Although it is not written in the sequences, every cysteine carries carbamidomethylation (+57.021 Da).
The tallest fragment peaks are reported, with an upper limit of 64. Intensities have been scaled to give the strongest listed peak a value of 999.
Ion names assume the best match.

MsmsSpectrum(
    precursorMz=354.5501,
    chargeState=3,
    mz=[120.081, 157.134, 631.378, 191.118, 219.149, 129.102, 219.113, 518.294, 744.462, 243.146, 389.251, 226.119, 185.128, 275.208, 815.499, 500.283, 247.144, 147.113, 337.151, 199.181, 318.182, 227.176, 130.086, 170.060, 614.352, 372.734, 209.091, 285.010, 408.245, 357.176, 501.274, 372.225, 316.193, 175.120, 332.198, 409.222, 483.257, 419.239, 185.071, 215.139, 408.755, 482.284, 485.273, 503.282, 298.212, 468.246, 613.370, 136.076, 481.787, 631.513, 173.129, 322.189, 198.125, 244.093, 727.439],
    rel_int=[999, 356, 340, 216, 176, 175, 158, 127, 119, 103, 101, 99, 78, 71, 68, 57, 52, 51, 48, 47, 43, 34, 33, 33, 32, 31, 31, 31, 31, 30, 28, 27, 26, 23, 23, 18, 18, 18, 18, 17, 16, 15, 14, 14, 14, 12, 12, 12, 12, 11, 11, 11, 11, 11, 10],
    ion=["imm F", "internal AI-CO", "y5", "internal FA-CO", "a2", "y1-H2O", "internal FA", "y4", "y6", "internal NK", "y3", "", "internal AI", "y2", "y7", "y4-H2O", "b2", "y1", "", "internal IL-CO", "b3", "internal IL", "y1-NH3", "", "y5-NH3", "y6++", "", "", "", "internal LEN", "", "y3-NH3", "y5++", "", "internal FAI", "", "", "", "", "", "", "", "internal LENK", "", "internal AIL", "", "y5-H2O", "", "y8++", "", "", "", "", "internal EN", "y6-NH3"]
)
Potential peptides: {"VFAILENKK": 0.99}
Modified residues: none
Molecular formula: C50H84N12O13
Theoretical neutral mass: 1060.6281 Da
Precursor mass error: +0.4 ppm
Share of listed intensity explained: 87%
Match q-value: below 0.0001
Taxon: Homo sapiens
Observed mass: 1060.628 Da

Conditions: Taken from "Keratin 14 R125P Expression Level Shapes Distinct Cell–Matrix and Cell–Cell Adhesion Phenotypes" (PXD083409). The sample originates from Homo sapiens. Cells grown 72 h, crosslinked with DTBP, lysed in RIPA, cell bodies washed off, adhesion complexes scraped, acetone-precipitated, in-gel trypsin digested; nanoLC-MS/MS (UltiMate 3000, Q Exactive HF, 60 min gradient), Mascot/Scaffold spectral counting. Conditions of this sample: material: integrin adhesion complexes from keratinocytes; time: 72 h culture; extract: DTBP-crosslinked integrin adhesion complex isolation, in-gel trypsin digestion. Digested with trypsin. What were the spectra measured on? Q Exactive HF.